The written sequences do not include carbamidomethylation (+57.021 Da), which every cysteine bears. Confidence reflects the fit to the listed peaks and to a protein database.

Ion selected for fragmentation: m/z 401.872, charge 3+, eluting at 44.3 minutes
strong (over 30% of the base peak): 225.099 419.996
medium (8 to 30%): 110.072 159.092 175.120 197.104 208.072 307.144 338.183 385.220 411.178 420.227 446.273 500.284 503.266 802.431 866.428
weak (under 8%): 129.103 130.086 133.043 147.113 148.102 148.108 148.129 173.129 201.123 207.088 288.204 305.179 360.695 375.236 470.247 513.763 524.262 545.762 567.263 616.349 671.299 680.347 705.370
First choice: LSHWLM[Oxidation]LCK [0.99]
Molecular formula: C54H86N14O13S2; Theoretical neutral mass: 1202.5940 Da; Explained intensity: 40%; Bonds covered: 8 of 8; Protein match: HEAT repeat-containing protein 5B (HEATR5B, Q9P2D3); Location: 1185-1193; Species: Homo sapiens; Precursor neutral mass: 1202.594 Da; Order not shown by the fragments: none
Assigned peaks:
mz,ion
307.144,y2
411.178,internal-SHW
802.431,y6-CH4SO
503.266,y4-CH4SO
866.428,y6
159.092,imm. W
110.072,imm. H
420.227,y3
338.183,b3
173.129,a2
524.262,b4
567.263,y4
147.113,y1
129.103,y1-H2O
680.347,y5
616.349,y5-CH4SO
513.763,y8-CH4SO++
133.043,imm. C(cam)
545.762,y8++
201.123,b2
130.086,y1-NH3

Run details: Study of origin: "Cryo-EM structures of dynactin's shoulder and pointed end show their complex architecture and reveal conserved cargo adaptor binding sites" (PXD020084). The sample material stems from Homo sapiens. Sample details: run type: fraction series; material: purified dynactin complex from brain; treatment: BS3 crosslinking; dose: 1.5 mM BS3; time: 2 hours crosslinking at 4 °C; extract: strong cation exchange crosslink enrichment; fraction: SCX fractions 18-19. Digestion: trypsin. Instrument | Orbitrap Fusion Lumos.